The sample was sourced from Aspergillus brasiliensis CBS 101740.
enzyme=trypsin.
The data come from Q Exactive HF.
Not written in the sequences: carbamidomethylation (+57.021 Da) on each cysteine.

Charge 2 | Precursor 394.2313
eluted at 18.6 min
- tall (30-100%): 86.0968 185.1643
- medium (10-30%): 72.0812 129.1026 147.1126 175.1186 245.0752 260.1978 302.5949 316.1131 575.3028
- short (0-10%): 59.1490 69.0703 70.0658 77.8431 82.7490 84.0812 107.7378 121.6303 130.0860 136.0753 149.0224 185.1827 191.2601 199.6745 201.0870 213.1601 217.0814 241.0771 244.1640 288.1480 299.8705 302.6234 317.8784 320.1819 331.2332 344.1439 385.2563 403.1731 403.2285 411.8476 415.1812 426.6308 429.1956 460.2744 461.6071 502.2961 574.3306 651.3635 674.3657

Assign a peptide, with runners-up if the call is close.
IVDEALK
Confidence: 98%

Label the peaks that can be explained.
147.1126 y1+, 260.1978 y2+, 331.2332 y3+, 460.2744 y4+, 575.3028 y5+, 674.3657 y6+, 213.1601 b2+, 129.1026 y1-H2O+, 130.0860 y1-NH3+, 185.1643 a2+, 201.0870 int(EA), 217.0814 int(DE-CO), 245.0752 int(DE), 316.1131 int(DEA), 344.1439 int(VDE), 415.1812 int(VDEA), 429.1956 int(DEAL), 72.0812 V immonium, 84.0812 K-NH3 immonium, 86.0968 L/I immonium

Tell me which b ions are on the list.
b2.

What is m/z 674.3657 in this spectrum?
What appears at m/z 674.3657 is y6+, namely the last 6 residues (VDEALK), charge 1+.

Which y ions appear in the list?
y1, y2, y3, y4, y5 and y6.

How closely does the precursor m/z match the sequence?
The deviation from the calculated m/z of 394.2316 is -0.9 ppm.